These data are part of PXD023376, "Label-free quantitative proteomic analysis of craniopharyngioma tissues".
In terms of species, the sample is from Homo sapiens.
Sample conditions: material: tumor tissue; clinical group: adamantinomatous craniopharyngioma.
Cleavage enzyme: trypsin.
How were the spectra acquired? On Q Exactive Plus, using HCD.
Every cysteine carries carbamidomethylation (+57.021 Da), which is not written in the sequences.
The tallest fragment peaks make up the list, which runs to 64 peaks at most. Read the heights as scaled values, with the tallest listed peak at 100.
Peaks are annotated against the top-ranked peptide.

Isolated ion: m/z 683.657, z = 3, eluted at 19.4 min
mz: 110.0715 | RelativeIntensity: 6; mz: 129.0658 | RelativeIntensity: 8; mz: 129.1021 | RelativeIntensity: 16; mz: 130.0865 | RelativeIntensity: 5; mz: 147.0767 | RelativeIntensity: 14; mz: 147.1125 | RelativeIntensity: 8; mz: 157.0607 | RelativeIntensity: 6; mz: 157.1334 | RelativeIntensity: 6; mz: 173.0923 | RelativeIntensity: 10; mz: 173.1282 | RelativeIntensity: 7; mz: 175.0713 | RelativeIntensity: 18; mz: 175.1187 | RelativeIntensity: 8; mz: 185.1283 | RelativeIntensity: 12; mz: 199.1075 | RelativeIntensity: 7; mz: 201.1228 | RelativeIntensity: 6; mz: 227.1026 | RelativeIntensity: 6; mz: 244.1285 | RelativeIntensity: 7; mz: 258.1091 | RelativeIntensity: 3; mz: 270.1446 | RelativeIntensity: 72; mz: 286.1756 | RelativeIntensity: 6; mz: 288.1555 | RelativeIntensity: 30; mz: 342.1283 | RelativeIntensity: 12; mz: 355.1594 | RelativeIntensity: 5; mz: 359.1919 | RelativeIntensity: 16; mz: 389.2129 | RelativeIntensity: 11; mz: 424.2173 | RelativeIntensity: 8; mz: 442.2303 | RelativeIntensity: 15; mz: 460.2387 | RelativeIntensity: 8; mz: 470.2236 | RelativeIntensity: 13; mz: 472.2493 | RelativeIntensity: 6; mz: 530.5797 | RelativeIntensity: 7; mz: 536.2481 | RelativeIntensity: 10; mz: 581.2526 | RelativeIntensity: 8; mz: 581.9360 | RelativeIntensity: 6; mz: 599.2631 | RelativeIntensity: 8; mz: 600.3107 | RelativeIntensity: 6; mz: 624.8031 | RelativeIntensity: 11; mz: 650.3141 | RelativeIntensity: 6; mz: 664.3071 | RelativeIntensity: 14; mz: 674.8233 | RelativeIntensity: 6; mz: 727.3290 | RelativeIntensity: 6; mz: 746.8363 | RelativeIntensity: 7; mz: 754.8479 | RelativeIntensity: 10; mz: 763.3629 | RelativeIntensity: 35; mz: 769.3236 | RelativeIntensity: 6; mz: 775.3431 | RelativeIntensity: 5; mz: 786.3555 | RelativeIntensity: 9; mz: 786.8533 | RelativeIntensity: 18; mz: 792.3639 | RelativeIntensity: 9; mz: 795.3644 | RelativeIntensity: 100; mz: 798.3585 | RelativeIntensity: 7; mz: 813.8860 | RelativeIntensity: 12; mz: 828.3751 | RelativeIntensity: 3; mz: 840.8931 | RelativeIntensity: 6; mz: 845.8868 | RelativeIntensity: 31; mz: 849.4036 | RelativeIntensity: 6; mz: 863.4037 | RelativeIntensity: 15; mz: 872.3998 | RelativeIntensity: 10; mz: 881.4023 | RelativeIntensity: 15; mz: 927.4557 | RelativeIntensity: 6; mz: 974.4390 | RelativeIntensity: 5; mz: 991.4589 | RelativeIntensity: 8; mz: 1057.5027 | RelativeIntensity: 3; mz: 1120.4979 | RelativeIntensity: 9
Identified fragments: 147.1125 y1 +K; 389.2129 y3 +NQ; 536.2481 y4 +M[Oxidation]; 664.3071 y5 +Q; 792.3639 y6 +Q; 863.4037 y7 +A; 991.4589 y8 +Q; 1120.4979 y9 +E; 624.8031 y10^2 +K; 746.8363 y12^2 +ED; 795.3644 y13^2 +P; 845.8868 y14^2 +T; 881.4023 y15^2 +A; 175.0713 b2 +SS; 288.1555 b3 +L; 359.1919 b4 +A; 460.2387 b5 +T; 129.1021 y1-H2O; 130.0865 y1-NH3; 472.2493 y4-CH4SO; 600.3107 y5-CH4SO; 775.3431 y6-NH3; 927.4557 y8-CH4SO; 974.4390 y8-NH3; 763.3629 y13-CH4SO^2; 786.3555 y13-H2O^2; 786.8533 y13-NH3^2; 813.8860 y14-CH4SO^2; 849.4036 y15-CH4SO^2; 872.3998 y15-H2O^2; 157.0607 b2-H2O; 270.1446 b3-H2O; 442.2303 b5-H2O; 147.0767 a2; 157.1334 int(LA-CO); 173.0923 int(AT); 173.1282 int(SL-CO); 185.1283 int(LA); 199.1075 int(TP); 201.1228 int(SL); 227.1026 int(PE); 244.1285 int(DK); 258.1091 int(EQ); 286.1756 int(LAT); 342.1283 int(PED); 470.2236 int(PEDK); 599.2631 int(PEDKE); 727.3290 int(PEDKEQ)
Ranking:
1. SSLATPEDKEQAQQM[Oxidation]NQK, 99%
Molecular formula: C82H137N25O34S; Monoisotopic mass: 2047.9480 Da; Matched intensity: 87%; Bond coverage: 14 of 17; Species: Homo sapiens; Cleavage: one end was not made by the enzyme; Order taken from the database: E7-D8, N16-Q17